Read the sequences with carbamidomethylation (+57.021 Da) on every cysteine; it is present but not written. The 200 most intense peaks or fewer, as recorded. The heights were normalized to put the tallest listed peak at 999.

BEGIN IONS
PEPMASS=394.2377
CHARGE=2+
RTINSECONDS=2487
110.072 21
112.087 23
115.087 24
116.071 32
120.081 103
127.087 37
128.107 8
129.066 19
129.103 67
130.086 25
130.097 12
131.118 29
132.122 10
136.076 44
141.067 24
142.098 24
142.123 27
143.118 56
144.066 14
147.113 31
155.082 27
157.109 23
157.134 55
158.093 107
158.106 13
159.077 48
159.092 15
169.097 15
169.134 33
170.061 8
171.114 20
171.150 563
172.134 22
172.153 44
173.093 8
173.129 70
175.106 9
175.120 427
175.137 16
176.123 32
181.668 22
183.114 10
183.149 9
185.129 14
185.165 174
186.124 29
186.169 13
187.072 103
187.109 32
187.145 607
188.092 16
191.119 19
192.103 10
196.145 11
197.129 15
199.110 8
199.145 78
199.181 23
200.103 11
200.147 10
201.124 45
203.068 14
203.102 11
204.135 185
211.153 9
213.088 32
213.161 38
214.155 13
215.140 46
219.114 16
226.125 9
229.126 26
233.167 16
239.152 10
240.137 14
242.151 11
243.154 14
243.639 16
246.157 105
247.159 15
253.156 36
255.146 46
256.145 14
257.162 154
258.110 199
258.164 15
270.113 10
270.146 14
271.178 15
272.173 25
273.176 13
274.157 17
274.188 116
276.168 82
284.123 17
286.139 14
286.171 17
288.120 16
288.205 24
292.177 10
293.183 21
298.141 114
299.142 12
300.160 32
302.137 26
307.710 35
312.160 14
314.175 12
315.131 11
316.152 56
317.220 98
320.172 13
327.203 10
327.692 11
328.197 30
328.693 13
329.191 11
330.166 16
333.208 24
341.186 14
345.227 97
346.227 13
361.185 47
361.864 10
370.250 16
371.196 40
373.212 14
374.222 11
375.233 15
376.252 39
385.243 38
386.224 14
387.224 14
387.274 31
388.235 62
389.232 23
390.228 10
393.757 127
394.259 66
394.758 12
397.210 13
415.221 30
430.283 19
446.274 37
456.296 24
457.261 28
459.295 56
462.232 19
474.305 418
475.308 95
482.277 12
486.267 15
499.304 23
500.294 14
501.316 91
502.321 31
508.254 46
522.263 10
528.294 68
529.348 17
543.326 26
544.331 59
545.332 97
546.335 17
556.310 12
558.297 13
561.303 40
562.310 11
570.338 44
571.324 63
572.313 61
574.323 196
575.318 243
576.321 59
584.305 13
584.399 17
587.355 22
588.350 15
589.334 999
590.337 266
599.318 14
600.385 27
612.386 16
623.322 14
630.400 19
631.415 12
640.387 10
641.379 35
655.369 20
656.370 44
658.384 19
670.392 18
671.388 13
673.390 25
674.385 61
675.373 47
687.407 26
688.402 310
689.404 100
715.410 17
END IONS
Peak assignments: y1 = 175.120; y2 = 274.188; y3 = 387.274; y4 = 474.305; y5 = 589.334; y6 = 688.402; b2 = 199.145; b3 = 314.175; y1-H2O = 157.109; y1-NH3 = 158.093; y2-NH3 = 257.162; y3-NH3 = 370.250; y4-H2O = 456.296; y5-H2O = 571.324; y6-H2O = 670.392; a2 = 171.150; internal SI-CO = 173.129; internal SI-H2O = 183.114; internal IV-CO = 185.165; internal SI = 201.124; internal DS = 203.068; internal IV = 213.161; internal VDS-H2O = 284.123; internal DSI-H2O = 298.141; internal VDS = 302.137; internal DSI = 316.152; internal VDSI = 415.221; R-NH3 immonium = 112.087; a2 M+1 = 172.153; y1 M+1 = 176.123; internal IV-CO M+1 = 186.169; b2 M+1 = 200.147; y2-NH3 M+1 = 258.164; internal DSI-H2O M+1 = 299.142; y4 M+1 = 475.308; y5 M+1 = 590.337; y6 M+1 = 689.404
Candidate sequences:
1. VVDSIVR - 99%
Modified residues: none
Chemical formula: C34H62N10O11
Theoretical neutral mass: 786.4600 Da
Share of listed intensity explained: 44%
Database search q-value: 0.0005
Precursor neutral mass: 786.461 Da
Stretches of unproven order: none
Likely interfering peptide: TLDAAIGK (2+), giving y1 = 147.113; y2 = 204.135; b2 = 215.140; y3 = 317.220; b3 = 330.166; y5 = 459.295; y6 = 574.323; y7 = 687.407

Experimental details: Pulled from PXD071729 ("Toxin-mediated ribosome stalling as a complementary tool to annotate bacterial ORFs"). The sample is from Mycobacterium tuberculosis H37Rv. The enzyme used for digestion was trypsin. Instrument of acquisition: Orbitrap Eclipse.